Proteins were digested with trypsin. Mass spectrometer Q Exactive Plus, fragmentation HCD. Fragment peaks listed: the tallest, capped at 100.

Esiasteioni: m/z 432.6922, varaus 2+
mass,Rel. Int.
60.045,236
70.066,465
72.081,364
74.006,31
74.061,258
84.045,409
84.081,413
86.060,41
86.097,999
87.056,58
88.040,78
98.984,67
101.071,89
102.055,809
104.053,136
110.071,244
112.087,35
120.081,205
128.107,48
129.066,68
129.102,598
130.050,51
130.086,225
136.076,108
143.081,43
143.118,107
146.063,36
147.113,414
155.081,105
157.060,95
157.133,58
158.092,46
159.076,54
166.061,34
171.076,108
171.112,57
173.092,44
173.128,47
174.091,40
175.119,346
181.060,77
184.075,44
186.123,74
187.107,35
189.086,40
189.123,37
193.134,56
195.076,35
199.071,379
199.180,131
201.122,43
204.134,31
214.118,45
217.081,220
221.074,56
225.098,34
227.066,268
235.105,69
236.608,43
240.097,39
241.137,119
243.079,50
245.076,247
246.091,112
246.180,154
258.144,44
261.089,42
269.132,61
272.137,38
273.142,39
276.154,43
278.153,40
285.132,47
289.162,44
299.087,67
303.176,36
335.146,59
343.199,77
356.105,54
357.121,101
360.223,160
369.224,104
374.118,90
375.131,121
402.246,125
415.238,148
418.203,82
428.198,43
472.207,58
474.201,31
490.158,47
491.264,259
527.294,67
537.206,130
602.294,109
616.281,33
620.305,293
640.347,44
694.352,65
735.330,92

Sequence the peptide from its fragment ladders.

The precursor ion at m/z 432.6922 carries charge 2+, so its neutral mass is 863.370 Da.

Beginning at water plus a proton (19.018), read the y ions from the C-terminus:
y1 147.113: +128.095 = K
y2 246.180: +99.067 = V
y3 360.223: +114.043 = N
y4 491.264: +131.041 = M
y5 620.305: +129.041 = E
y6 735.330: +115.025 = D
Mass difference, last y ion to MH+: 129.05 = tentatively E

The b series is read from the N-terminus and starts from a proton (1.007):
b1 130.050: +129.043 = tentatively E
b2 245.076: +115.026 = D
b3 374.118: +129.042 = E

Reading, N- to C-terminus: <129.043>DEMNVK (unresolved stretches are given as masses).

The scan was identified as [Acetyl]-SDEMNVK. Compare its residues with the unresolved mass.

129.043: [Acetyl]-S, 129.043 by calculation
Its calculated mass is 863.369 Da, and the precursor gives 863.370.

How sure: high, 85%
Marked peaks:
147.113	y1
246.180	y2
360.223	y3
491.264	y4
620.305	y5
735.330	y6
130.050	b1
245.076	b2
374.118	b3
129.102	y1-H2O
130.086	y1-NH3
343.199	y3-NH3
602.294	y5-H2O
227.066	b2-H2O
356.105	b3-H2O
102.055	a1
217.081	a2
357.121	int. EMN-H2O
375.131	int. EMN
474.201	int. EMNV
490.158	int. DEMN
60.045	S immonium
72.081	V immonium
84.045	E-H2O immonium
84.081	K-NH3 immonium
87.056	N immonium
88.040	D immonium
104.053	M immonium